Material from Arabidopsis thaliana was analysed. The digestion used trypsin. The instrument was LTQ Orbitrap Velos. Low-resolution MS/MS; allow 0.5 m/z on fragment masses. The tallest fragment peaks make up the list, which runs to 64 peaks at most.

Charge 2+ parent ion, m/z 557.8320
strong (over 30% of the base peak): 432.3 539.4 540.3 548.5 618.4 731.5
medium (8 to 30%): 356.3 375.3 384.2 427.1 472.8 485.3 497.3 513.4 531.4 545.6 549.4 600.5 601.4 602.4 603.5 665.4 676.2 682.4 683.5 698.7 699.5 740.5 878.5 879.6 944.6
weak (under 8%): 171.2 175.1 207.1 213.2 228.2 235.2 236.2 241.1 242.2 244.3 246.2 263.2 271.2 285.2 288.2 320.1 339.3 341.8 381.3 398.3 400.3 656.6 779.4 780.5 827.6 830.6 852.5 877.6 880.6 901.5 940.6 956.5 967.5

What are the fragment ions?
y1 +R = 175.1; y2 +I = 288.2; y3 +S = 375.3; y4 +G = 432.3; y5 +V = 531.4; y6 +S = 618.4; y7 +L = 731.5; y8 +V = 830.6; y9 +N = 944.6; y9++ = 472.8; b2 +AV = 171.2; b3 +N = 285.2; b4 +V = 384.2; b5 +L = 497.3; b7 +SV = 683.5; b8 +G = 740.5; b9 +S = 827.6; b10 +I = 940.6; y2-NH3 = 271.2; y6-H2O = 600.5; y6-NH3 = 601.4; b7-H2O = 665.4; a4 = 356.3; y5-H2O or y10-H2O++ = 513.4; parent-H2O++ = 548.5

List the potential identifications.
AVNVLSVGSIR
Certainty: near certain